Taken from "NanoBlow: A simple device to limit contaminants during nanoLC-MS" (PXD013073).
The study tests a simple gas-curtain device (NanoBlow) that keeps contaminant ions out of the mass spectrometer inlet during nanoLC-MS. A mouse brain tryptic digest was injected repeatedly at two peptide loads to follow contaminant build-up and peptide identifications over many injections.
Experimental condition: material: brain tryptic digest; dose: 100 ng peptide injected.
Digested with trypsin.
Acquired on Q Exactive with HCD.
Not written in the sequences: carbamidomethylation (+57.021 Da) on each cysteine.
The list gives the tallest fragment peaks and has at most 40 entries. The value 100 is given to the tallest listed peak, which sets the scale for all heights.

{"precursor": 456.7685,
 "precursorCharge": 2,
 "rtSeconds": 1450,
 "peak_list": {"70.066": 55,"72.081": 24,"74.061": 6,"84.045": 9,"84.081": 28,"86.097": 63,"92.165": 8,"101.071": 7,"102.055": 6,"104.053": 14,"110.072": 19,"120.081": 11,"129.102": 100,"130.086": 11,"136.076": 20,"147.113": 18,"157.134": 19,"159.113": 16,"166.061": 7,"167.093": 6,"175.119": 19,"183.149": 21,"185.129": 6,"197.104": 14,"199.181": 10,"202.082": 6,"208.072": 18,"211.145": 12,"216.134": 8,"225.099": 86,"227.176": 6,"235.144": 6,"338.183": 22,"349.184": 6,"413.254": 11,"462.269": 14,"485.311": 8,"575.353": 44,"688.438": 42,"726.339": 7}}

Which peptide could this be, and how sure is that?
SHLILSSR
Certainty: 99%
Other contenders: -

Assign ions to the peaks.
86.097 (imm L/I), 110.072 (imm H), 175.119 (y1), 197.104 (a2), 199.181 (internal LI-CO), 225.099 (b2), 227.176 (internal LI), 338.183 (b3), 349.184 (y3), 413.254 (y7(2+)), 462.269 (y4), 575.353 (y5), 688.438 (y6)